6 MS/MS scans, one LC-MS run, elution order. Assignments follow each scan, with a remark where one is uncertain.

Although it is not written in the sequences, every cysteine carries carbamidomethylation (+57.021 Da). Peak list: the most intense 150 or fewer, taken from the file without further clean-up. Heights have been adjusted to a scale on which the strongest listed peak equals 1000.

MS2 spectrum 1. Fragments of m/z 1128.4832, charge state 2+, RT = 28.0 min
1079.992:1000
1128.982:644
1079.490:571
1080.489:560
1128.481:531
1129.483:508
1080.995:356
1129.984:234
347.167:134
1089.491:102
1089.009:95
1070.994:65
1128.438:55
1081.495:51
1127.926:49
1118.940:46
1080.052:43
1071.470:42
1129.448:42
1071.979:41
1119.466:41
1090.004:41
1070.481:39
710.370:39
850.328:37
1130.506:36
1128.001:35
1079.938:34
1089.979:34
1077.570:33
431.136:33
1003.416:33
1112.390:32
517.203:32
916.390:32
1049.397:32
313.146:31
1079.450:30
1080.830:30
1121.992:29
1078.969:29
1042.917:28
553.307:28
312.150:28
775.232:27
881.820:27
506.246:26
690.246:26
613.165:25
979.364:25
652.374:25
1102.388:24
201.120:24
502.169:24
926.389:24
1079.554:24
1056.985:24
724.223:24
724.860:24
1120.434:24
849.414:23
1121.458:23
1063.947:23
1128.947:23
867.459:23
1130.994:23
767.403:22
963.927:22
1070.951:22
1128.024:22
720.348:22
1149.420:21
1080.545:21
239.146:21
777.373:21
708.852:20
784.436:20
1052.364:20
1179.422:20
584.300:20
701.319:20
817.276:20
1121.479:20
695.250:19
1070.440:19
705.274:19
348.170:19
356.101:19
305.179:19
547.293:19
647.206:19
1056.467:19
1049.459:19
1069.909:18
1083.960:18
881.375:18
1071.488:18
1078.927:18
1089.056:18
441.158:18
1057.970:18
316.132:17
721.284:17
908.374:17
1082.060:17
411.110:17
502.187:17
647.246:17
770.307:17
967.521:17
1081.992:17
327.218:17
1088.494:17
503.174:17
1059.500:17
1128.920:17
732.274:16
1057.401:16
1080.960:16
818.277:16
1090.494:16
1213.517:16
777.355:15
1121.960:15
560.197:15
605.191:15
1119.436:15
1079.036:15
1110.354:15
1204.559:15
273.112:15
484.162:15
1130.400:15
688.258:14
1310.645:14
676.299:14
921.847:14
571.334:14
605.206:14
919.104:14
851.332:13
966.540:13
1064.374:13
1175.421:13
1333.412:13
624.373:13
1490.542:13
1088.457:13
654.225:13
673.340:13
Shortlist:
1. AVRPEVNTVAS[Phospho]SDEVCDGDR, 45%
2. AVRPEVNTVASS[Phospho]DEVCDGDR, 40%
Fragment assignments, assuming the first: 327.22 is b3, 347.17 is y3, 348.17 is y3 13C, 553.31 is b5, 605.19 is y5-17, 652.37 is b6, 695.25 is y12(2+), 721.28 is y6, 850.33 is y7, 851.33 is y7 13C, 867.46 is b8, 916.39 is y17-98(2+), 966.54 is b9, 1079.49 is precursor-98(2+), 1079.99 is precursor-98(2+) 13C, 1080.49 is precursor-98(2+) 13C2, 1083.96 is y19-18(2+), 1119.47 is precursor-18(2+), 1128.48 is precursor(2+), 1128.98 is precursor(2+) 13C, 1129.48 is precursor(2+) 13C2, 1129.98 is precursor(2+) 13C3, 1204.56 is b11, 1490.54 is y13

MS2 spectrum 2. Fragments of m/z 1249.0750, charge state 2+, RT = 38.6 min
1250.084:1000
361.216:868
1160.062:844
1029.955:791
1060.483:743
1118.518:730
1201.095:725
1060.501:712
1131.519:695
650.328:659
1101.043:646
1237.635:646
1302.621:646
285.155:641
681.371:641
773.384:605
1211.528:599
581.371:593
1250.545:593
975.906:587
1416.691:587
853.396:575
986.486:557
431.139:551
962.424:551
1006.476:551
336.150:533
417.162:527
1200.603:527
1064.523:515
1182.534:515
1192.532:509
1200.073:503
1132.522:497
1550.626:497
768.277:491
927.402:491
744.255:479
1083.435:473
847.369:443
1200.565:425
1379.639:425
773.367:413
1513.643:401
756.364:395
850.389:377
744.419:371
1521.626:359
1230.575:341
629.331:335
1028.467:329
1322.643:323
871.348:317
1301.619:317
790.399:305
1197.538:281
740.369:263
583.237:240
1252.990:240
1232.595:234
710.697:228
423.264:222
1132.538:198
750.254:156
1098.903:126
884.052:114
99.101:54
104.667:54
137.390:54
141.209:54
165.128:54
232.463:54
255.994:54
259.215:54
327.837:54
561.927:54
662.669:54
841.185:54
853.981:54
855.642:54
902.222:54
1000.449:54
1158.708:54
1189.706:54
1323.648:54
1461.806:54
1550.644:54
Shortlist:
1. S[Phospho]KSISSSNPDLAVAPGSVDDEVSR, 50%
2. SKS[Phospho]ISSSNPDLAVAPGSVDDEVSR, 25%
3. SKSIS[Phospho]SSNPDLAVAPGSVDDEVSR, 5%
Fragment assignments, assuming the first: 285.16 is b3-98, 361.22 is y3, 583.24 is b5, 756.36 is y15-18(2+), 773.37 is b8-98, 871.35 is b8, 1060.48 is y10, 1083.44 is b10, 1131.52 is y11, 1132.52 is y11 13C, 1200.07 is precursor-98(2+), 1200.57 is precursor-98(2+) 13C, 1230.58 is y12, 1301.62 is y13

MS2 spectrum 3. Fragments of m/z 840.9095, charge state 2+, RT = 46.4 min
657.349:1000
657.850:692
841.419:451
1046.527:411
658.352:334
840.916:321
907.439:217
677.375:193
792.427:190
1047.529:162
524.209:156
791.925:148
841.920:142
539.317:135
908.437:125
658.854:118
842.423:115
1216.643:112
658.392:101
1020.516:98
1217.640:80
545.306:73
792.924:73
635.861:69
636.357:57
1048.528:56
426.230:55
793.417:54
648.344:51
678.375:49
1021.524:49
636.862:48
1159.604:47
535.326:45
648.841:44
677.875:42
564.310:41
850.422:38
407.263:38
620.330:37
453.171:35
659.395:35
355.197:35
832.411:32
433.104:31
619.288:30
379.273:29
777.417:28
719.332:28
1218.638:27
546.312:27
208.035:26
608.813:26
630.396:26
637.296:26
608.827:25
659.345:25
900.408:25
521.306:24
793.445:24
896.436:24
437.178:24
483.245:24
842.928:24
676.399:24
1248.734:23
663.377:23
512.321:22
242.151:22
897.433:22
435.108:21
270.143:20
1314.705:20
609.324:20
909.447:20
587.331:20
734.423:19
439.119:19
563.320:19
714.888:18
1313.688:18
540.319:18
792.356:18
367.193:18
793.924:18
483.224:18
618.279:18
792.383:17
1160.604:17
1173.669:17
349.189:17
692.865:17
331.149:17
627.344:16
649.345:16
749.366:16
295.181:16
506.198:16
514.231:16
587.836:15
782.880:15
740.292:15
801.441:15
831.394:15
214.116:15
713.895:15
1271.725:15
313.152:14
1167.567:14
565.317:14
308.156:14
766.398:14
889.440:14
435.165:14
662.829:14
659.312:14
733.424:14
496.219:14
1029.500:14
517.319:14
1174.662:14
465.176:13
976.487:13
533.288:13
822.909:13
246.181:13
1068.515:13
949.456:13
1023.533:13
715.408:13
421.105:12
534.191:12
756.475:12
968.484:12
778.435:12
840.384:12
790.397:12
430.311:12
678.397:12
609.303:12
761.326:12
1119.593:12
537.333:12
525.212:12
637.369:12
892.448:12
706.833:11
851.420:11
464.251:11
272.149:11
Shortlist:
1. S[Phospho]SLPPVLGTESDATVK, 70%
2. SS[Phospho]LPPVLGTESDATVK, 25%
Fragment assignments, assuming the first: 246.18 is y2, 270.14 is b3-98, 367.19 is b4-98, 407.26 is internal-LPPV, 437.18 is a4, 464.25 is b5-98, 465.18 is b4, 533.29 is y5, 563.32 is b6-98, 608.83 is y12(2+), 609.32 is y12(2+) 13C, 620.33 is y6, 648.34 is y13-18(2+), 648.84 is y13-18(2+) 13C, 649.35 is y13-18(2+) 13C2, 657.35 is y13(2+), 657.85 is y13(2+) 13C, 658.35 is y13(2+) 13C2, 658.85 is y13(2+) 13C3, 676.40 is b7-98, 713.90 is y14(2+), 733.42 is b8-98, 749.37 is y7, 791.93 is precursor-98(2+), 792.43 is precursor-98(2+) 13C, 792.92 is precursor-98(2+) 13C2, 831.39 is b8, 832.41 is precursor-17(2+), 850.42 is y8, 851.42 is y8 13C, 889.44 is y9-18, 907.44 is y9, 908.44 is y9 13C, 909.45 is y9 13C2, 1020.52 is y10, 1021.52 is y10 13C, 1119.59 is y11, 1216.64 is y12, 1217.64 is y12 13C, 1218.64 is y12 13C2, 1313.69 is y13

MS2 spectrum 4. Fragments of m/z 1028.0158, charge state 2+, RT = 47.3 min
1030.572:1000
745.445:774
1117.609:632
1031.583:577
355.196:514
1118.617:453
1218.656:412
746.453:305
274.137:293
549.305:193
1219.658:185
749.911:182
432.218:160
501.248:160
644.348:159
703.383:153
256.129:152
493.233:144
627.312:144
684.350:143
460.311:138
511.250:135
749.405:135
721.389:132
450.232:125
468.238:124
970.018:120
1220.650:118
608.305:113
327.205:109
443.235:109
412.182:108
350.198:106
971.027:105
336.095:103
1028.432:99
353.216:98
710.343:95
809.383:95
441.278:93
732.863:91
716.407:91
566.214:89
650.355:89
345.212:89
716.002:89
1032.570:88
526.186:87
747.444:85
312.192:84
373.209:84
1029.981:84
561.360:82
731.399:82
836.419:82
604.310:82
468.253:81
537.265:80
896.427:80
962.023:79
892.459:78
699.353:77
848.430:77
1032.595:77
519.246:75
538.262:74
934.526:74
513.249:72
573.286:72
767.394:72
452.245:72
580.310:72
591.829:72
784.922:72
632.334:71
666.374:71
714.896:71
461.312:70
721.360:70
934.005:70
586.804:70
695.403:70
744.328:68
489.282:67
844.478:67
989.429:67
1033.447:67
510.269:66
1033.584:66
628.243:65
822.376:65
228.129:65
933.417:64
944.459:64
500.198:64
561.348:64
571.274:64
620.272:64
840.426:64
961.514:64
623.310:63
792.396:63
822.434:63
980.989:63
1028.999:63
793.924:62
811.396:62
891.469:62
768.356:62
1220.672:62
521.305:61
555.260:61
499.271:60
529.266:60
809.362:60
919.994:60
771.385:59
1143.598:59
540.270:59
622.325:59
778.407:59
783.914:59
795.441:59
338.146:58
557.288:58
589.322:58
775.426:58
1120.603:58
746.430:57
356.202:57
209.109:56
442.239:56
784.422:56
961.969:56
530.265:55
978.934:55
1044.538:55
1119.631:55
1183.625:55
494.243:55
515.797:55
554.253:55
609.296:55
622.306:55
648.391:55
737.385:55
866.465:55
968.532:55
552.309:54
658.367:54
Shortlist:
1. TATVSS[Phospho]PLTSPTSPSTLSLK, 90%
2. TATVS[Phospho]SPLTSPTSPSTLSLK, 5%
Fragment assignments, assuming the first: 256.13 is b3-18, 274.14 is b3, 312.19 is internal-PLT, 345.21 is a4, 355.20 is b4-18, 356.20 is b4-18 13C, 373.21 is b4, 460.31 is y4, 461.31 is y4 13C, 515.80 is y10(2+), 529.27 is b6-98, 561.36 is y5, 571.27 is internal-PTSPST, 648.39 is y6, 666.37 is y13(2+), 714.90 is y14(2+), 745.45 is y7, 746.45 is y7 13C, 749.41 is y15-98(2+), 749.91 is y15-98(2+) 13C, 1030.57 is y10, 1031.58 is y10 13C, 1032.60 is y10 13C2, 1117.61 is y11, 1118.62 is y11 13C, 1218.66 is y12, 1219.66 is y12 13C, 1220.67 is y12 13C2

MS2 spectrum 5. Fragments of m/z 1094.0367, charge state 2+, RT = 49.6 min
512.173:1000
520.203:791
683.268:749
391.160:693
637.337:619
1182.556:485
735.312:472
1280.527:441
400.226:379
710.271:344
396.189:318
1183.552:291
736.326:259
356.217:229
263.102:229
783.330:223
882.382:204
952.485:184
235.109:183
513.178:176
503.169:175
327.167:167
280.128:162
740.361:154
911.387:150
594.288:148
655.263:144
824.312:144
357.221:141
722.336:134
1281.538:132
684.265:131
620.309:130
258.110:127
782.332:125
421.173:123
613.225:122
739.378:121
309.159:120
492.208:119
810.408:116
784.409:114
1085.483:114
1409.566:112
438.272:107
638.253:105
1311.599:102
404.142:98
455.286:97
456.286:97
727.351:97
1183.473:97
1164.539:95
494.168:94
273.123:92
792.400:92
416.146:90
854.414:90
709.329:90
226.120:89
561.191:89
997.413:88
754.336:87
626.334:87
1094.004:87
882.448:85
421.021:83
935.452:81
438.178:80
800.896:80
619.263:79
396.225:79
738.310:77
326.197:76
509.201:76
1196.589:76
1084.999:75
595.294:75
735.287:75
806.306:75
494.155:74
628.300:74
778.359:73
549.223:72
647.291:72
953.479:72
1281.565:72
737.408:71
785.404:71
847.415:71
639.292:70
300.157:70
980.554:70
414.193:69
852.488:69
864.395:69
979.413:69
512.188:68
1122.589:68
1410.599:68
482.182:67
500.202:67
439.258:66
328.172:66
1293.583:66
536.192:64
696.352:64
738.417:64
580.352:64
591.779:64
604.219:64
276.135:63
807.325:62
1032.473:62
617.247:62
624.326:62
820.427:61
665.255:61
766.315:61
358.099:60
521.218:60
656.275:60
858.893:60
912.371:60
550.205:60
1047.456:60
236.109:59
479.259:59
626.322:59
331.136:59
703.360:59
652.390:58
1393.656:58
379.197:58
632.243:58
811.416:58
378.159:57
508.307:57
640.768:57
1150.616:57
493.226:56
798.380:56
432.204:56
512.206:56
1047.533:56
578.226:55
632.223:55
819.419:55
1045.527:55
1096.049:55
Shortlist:
1. IIEVAPQVATQNVNPTPGATS[Phospho], 85%
Fragment assignments: 356.22 is b3, 358.10 is y3, 414.19 is y5-98, 455.29 is b4, 494.17 is y5-18, 508.31 is b5-18, 512.17 is y5, 513.18 is y5 13C, 613.23 is y6, 710.27 is y7, 806.31 is y8-18, 824.31 is y8

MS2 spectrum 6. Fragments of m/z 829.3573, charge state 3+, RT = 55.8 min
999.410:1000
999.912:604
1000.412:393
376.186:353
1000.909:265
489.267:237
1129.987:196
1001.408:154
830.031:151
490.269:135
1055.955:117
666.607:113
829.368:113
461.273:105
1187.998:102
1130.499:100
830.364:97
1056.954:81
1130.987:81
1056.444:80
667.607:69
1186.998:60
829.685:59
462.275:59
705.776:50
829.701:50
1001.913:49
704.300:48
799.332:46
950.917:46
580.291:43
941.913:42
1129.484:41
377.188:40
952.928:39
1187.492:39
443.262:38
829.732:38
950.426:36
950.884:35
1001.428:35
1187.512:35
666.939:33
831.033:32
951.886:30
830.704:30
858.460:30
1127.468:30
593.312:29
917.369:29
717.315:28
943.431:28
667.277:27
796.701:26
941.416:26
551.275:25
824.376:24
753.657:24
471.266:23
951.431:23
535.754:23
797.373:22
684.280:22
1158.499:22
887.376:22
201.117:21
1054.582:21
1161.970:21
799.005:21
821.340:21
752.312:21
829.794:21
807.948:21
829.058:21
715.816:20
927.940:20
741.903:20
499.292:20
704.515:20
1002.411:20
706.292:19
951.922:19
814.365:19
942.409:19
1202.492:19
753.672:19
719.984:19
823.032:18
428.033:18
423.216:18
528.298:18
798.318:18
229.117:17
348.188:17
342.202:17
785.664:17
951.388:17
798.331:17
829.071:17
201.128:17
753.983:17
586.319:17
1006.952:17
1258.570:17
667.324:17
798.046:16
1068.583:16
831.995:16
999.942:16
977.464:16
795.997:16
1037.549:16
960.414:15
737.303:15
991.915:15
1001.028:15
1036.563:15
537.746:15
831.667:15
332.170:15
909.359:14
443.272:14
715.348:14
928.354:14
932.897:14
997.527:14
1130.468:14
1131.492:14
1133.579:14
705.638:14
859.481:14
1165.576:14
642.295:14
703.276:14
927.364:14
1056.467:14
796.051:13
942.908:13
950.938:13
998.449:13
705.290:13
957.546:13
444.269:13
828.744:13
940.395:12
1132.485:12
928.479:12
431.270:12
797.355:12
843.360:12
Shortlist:
1. LDFLPEMMVDHCSLNSS[Phospho]PVSK, 60%
2. LDFLPEMMVDHCSLNSSPVS[Phospho]K, 30%
3. LDFLPEMMVDHCSLNS[Phospho]SPVSK, 5%
Fragment assignments, assuming the first: 229.12 is b2, 348.19 is a3, 376.19 is b3, 377.19 is b3 13C, 461.27 is a4, 462.28 is a4 13C, 471.27 is b4-18, 489.27 is b4, 490.27 is b4 13C, 499.29 is y5-98, 586.32 is b5, 703.28 is internal-PEMMVD, 704.30 is y18(3+), 705.78 is y12(2+), 796.70 is precursor-98(3+), 798.33 is y7, 829.37 is precursor(3+), 829.70 is precursor(3+) 13C, 950.43 is y17-98(2+), 950.88 is y16(2+), 951.39 is y16(2+) 13C, 951.89 is y16(2+) 13C2, 977.46 is b8, 998.45 is y9, 999.41 is y17(2+), 999.91 is y17(2+) 13C, 1000.41 is y17(2+) 13C2, 1000.91 is y17(2+) 13C3, 1006.95 is y18-98(2+), 1055.96 is y18(2+), 1129.48 is y19(2+), 1158.50 is y10, 1161.97 is b20-17(2+), 1187.00 is y20(2+), 1187.49 is y20(2+) 13C, 1188.00 is y20(2+) 13C2

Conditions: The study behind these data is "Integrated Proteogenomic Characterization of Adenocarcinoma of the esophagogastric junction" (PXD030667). Origin (species): Homo sapiens. Protein digestion was performed with trypsin. Spectrometer: autoflex.